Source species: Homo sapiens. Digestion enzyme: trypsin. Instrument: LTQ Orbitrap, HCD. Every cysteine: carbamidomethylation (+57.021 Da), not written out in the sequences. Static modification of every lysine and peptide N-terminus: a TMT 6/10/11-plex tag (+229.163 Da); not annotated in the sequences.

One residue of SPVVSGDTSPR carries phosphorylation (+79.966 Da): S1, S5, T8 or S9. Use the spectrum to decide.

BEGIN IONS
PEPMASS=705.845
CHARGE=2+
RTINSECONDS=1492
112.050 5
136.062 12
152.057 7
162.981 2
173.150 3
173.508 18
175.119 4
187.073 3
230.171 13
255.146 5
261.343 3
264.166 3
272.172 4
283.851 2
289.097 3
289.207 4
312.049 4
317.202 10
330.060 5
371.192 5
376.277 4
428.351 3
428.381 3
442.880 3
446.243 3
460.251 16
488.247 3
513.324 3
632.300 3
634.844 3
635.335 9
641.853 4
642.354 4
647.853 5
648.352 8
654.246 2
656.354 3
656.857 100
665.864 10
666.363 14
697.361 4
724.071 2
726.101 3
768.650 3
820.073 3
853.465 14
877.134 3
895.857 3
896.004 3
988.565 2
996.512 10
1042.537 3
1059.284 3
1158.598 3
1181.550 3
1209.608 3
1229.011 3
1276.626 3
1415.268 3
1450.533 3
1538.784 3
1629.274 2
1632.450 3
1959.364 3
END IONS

The modification lies on S5, hence SPVVS[+79.9663]GDTSPR. y4+ at 460.251 and y6+ at 632.300 will fit S5 but will not fit T8. Looking at b1+ at 317.202 and b3+ at 513.324, the match is with S5, not with S1. On the basis of y4+ at 460.251 and y6+ at 632.300, the site that fits is S5, not S9.

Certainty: almost certain, 99%
Labelled peaks: 175.119: y1+ | 230.171: tag ion | 255.146: y2-NH3+ | 272.172: y2+ | 289.207: a1+ | 317.202: b1+ | 460.251: y4+ | 513.324: b3+ | 632.300: y6+ | 656.857: p-H3PO4++ | 853.465: b7-H3PO4+ | 996.512: y10-H3PO4+